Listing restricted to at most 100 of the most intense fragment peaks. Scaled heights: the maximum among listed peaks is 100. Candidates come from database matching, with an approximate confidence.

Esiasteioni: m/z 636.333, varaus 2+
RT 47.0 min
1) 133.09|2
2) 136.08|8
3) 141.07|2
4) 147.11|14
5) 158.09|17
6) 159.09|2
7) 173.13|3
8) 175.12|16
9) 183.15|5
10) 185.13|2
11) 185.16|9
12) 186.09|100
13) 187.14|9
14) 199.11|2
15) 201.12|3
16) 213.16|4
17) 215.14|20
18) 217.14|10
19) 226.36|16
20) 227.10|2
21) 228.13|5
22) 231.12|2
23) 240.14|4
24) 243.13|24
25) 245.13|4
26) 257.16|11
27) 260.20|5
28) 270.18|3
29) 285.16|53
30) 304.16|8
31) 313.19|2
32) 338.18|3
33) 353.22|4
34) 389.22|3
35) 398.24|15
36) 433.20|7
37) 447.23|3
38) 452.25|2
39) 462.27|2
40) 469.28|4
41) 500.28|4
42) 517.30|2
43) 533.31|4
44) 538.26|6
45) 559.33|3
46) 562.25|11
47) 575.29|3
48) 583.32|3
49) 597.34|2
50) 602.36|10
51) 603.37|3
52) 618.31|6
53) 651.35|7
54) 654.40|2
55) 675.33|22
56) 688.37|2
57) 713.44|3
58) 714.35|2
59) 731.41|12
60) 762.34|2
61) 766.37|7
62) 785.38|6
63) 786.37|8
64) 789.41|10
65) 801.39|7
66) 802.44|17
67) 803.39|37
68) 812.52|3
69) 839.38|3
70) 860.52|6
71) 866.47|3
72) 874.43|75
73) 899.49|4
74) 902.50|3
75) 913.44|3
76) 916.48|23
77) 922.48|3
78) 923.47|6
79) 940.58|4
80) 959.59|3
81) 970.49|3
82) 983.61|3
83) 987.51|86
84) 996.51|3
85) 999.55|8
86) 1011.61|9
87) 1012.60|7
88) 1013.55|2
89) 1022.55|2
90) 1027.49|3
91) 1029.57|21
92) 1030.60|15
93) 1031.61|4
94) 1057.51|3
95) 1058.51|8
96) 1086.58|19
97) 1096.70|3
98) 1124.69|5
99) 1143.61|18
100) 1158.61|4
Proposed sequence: [Carbamidomethyl]-AGVLAQLEEER (0.85); alternatively none of these (0.15)
Elemental formula: C53H90N16O20
Monoisotopic mass: 1270.6517 Da
Bond coverage: 10 of 10
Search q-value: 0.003
Observed mass: 1270.651 Da
Ions assigned: 186.09 = b2, 987.51 = y8, 874.43 = y7, 285.16 = b3, 803.39 = y6, 243.13 = LE internal, 675.33 = y5, 215.14 = LE-CO internal, 1086.58 = y9, 1143.61 = y10, 158.09 = a2, 175.12 = y1, 398.24 = b4, 562.25 = y4, 257.16 = a3, 185.16 = VL-CO internal, 304.16 = y2, 786.37 = y6-NH3, 433.20 = y3, 785.38 = y6-H2O, 469.28 = b5, 213.16 = VL internal, 970.49 = y8-NH3, 270.18 = GVL internal, 313.19 = LAQ internal, 185.13 = LA internal, 597.34 = b6

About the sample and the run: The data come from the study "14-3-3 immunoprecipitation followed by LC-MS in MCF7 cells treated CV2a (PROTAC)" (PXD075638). Sampled organism(s): Homo sapiens. The study tests whether a molecular glue-based PROTAC (CV2a), linking a 14-3-3/ERα stabilizer to a VHL ligand, stabilizes the 14-3-3/ERα complex in cells. MCF7 cells were treated with vehicle (DMSO) or 10 µM CV2a for 6 or 24 h, and endogenous 14-3-3 was immunoprecipitated and its interactors were profiled by label-free LC-MS/MS. Sample details: strain: MCF7; material: cells; extract: pan-14-3-3 immunoprecipitation. Proteolysis was carried out with trypsin. Instrument: Orbitrap Exploris 480; fragmentation: HCD.